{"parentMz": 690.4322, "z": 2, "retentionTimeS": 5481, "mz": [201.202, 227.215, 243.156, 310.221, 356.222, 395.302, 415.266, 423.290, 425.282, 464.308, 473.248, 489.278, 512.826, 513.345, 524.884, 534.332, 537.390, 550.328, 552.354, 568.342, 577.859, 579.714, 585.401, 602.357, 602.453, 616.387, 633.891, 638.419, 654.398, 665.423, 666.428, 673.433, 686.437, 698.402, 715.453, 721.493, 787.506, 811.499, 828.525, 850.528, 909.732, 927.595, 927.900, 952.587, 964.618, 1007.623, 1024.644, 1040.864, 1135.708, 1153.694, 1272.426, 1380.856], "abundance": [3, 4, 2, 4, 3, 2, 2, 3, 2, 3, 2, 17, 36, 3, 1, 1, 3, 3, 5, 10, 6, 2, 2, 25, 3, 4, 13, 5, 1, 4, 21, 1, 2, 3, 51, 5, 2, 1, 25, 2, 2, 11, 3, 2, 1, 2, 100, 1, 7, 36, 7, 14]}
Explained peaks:
356.222 b3
464.308 y8(2+)
489.278 y4
512.826 y9(2+)
534.332 b5-H2O
568.342 y10-H2O(2+)
602.357 y5
633.891 y11(2+)
665.423 b6
715.453 y6
811.499 y7-NH3
828.525 y7
927.595 y8
1007.623 y9-NH3
1024.644 y9
1153.694 y10
Assignment: LLEPVLLLGKER
Reliability: 99%
PTMs: none
Source protein: Small ribosomal subunit protein uS9 (RPS16, P62249)

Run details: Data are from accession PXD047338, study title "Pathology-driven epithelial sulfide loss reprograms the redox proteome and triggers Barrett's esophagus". The specimen is from Homo sapiens. Conditions of this sample: material: esophageal biopsy. The proteins had been digested by trypsin. Source instrument: timsTOF Pro 2.